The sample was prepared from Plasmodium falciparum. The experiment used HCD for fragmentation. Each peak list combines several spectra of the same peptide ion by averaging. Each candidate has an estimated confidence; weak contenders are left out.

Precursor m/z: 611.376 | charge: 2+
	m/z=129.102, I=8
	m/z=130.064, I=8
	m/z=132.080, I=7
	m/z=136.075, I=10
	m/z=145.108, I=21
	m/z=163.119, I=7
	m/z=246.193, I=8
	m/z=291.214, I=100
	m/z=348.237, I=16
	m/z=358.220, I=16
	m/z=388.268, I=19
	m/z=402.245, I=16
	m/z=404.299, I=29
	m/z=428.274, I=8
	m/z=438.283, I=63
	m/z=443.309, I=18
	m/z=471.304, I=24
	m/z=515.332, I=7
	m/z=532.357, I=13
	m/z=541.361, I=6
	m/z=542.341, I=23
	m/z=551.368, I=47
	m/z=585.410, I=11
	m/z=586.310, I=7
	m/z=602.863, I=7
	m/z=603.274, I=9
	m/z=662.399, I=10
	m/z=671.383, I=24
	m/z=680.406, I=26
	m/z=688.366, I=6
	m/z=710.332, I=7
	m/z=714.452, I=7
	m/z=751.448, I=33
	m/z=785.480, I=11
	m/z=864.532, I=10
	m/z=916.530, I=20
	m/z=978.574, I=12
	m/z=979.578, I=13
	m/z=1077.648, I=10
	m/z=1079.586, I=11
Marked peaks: 291.214 = y1 +K(itraq4), 438.283 = y2 +F, 551.368 = y3 +L, 680.406 = y4 +E, 751.448 = y5 +A, 864.532 = y6 +L, 978.574 = y7 +N, 358.220 = b2 +(itraq4)-VN, 471.304 = b3 +L, 542.341 = b4 +A, 671.383 = b5 +E, 662.399 = y4-18, 443.309 = a3, 602.863 = p-17^2+, 145.108 = intact tag, 979.578 = y7 13C
Rank 1: (itraq4)-VNLAELFK(itraq4) [very high, 99%]
Monoisotopic mass: 1220.7372 Da | Matched intensity: 63% | Residues the ladder does not order: none